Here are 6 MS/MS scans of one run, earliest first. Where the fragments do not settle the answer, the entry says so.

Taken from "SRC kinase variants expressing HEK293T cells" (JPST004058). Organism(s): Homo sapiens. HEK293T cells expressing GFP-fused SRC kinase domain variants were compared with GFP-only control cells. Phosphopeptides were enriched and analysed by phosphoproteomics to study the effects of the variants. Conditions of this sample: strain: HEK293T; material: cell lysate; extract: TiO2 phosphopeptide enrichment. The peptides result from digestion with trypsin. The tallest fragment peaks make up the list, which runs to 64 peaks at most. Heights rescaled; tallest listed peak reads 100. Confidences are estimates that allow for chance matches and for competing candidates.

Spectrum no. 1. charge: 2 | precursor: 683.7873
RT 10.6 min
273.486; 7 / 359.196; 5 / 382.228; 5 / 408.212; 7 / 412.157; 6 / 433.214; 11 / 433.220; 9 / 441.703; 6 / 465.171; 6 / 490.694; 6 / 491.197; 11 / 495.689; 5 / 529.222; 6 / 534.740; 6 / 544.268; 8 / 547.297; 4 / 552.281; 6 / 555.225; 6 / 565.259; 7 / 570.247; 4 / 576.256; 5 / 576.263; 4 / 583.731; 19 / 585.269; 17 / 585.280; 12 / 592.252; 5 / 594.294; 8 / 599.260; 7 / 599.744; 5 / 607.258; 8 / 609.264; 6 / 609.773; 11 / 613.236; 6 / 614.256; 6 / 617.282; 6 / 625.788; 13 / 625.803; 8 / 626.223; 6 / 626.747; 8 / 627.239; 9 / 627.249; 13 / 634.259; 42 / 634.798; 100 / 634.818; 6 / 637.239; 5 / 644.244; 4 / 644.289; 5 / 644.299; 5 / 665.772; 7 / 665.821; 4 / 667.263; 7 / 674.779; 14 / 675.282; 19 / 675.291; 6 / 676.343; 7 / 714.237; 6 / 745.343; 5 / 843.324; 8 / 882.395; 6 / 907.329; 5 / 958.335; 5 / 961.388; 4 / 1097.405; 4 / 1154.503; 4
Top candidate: LSGEHSESST[Phospho]PR
Conf.: 0.50
Next best: LSGEHSES[Phospho]STPR (confidence 0.25); LSGEHSESS[Phospho]TPR (confidence 0.20)
The doubt is over which residue is modified.
Peak identities under the best match: 441.703 y8-H3PO4++; 490.694 y8++; 534.740 y10-H3PO4++; 555.225 y9++; 583.731 y10++; 627.239 y11++; 627.249 y5; 634.798 precursor-H3PO4++; 674.779 precursor-H2O++; 675.282 precursor-NH3++; 745.343 y7-H3PO4; 843.324 y7; 882.395 y8-H3PO4

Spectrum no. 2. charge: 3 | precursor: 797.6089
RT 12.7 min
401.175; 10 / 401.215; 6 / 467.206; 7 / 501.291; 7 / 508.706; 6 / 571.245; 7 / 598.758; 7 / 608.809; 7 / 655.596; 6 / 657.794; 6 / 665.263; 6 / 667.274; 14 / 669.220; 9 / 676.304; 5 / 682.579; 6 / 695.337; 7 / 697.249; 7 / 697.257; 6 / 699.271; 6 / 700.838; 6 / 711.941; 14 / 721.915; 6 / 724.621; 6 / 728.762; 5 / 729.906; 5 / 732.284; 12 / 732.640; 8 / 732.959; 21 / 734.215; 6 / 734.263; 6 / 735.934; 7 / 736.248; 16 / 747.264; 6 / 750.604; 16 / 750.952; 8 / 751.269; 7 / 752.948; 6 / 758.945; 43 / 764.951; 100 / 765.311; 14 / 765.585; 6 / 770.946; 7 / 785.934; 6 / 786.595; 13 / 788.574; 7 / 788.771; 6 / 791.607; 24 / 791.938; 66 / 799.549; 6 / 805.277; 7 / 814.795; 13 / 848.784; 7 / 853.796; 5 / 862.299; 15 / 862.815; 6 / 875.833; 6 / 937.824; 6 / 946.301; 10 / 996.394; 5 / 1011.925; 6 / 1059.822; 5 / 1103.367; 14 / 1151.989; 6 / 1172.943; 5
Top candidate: no confident match

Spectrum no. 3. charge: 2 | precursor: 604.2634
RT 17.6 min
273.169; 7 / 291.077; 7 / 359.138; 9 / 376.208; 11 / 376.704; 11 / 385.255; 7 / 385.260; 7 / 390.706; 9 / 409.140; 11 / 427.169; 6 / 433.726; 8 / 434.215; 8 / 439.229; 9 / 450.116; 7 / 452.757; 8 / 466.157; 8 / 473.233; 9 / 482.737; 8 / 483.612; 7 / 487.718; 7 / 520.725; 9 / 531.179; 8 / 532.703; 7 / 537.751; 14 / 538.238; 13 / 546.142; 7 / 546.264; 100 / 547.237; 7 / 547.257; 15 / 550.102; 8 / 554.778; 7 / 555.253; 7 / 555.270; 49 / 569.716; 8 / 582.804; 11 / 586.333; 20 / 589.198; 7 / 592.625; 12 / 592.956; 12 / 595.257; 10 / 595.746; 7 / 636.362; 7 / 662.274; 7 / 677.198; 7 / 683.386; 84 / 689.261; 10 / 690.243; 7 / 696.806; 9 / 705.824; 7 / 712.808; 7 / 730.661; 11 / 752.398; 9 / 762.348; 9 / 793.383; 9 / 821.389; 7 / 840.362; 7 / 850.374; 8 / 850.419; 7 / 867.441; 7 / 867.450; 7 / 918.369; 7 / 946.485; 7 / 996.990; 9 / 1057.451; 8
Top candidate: ENNS[Phospho]PSNLPR
Conf.: 0.99
Elemental formula: C45H75N16O21P
Peak identities: 376.704 y7-H3PO4++; 385.255 y3; 433.726 y8-H3PO4++; 555.270 precursor-H3PO4++; 586.333 y5; 595.257 precursor-H2O++; 595.746 precursor-NH3++; 683.386 y6; 752.398 y7-H3PO4; 850.374 y7

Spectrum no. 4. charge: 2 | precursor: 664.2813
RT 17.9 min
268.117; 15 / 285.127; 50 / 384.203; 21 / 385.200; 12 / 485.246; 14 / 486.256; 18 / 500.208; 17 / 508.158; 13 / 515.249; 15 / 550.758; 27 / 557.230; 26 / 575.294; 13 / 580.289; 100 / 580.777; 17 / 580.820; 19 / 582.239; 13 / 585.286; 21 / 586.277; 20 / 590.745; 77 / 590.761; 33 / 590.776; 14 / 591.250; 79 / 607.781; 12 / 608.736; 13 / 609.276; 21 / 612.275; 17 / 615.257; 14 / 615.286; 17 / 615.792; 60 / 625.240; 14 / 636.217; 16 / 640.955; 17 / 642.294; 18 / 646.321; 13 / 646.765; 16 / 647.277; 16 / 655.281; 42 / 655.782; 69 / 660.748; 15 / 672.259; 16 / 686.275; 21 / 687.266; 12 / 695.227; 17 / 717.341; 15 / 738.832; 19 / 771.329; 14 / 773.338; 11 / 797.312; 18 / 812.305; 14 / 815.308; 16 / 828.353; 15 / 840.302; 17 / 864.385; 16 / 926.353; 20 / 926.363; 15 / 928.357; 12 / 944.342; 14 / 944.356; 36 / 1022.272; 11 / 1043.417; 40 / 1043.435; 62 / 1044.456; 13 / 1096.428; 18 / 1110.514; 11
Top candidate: no confident match

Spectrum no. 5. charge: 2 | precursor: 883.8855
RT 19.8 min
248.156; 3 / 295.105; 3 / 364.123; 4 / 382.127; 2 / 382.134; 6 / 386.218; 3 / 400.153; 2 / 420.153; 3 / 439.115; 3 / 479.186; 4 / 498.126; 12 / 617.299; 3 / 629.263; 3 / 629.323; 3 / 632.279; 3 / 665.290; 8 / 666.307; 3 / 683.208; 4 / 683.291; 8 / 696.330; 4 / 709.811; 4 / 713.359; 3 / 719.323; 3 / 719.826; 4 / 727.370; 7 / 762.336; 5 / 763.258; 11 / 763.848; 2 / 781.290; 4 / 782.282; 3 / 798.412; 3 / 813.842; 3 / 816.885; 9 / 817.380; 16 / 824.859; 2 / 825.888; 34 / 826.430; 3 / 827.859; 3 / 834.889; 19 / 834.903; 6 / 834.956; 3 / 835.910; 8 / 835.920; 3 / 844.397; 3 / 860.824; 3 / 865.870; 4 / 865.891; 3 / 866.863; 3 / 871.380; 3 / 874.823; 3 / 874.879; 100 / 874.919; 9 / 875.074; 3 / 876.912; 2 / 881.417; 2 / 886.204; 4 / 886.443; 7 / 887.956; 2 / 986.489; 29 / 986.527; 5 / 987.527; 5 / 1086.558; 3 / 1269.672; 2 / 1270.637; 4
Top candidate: ENSS[Phospho]PSVTSANLDHTK
Conf.: 0.40
Next best: ENS[Phospho]SPSVTSANLDHTK (confidence 0.15)
The doubt is over which residue is modified.
Peak identities under the best match: 248.156 y2; 400.153 b4-H3PO4; 498.126 b4; 683.291 b7-H3PO4; 709.811 y13-H2O++; 713.359 y14-H3PO4++; 727.370 y6; 762.336 y14++; 763.258 b7-H2O; 781.290 b7; 798.412 y7; 834.889 precursor-H3PO4++; 871.380 b9-H3PO4; 874.879 precursor-H2O++; 986.489 y9

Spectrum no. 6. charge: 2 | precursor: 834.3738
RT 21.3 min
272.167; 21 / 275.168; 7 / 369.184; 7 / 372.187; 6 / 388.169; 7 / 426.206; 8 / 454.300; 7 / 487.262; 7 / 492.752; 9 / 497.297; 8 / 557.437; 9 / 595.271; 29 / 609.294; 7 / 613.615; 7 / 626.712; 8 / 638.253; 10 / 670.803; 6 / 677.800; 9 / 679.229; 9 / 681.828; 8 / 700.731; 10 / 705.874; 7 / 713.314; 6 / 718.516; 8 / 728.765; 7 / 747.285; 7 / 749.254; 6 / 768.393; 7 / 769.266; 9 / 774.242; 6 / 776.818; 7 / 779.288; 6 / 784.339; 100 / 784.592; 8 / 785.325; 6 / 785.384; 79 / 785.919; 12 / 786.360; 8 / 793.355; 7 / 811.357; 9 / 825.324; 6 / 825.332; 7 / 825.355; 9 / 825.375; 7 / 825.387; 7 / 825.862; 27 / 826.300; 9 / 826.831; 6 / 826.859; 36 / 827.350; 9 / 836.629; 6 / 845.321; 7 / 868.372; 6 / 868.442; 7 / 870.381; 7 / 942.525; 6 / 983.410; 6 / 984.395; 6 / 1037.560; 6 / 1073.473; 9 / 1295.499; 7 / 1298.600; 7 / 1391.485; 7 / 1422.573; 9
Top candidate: SLDGAAAVDSADRS[Phospho]PR
Conf.: 0.70
Peak identities: 272.167 y2; 426.206 b5-H2O; 492.752 y9-H3PO4++; 497.297 y4-H3PO4; 595.271 y4; 785.384 precursor-H3PO4++; 825.375 precursor-H2O++; 825.862 precursor-NH3++; 868.372 y7; 983.410 y8; 1073.473 b12; 1298.600 b14-H3PO4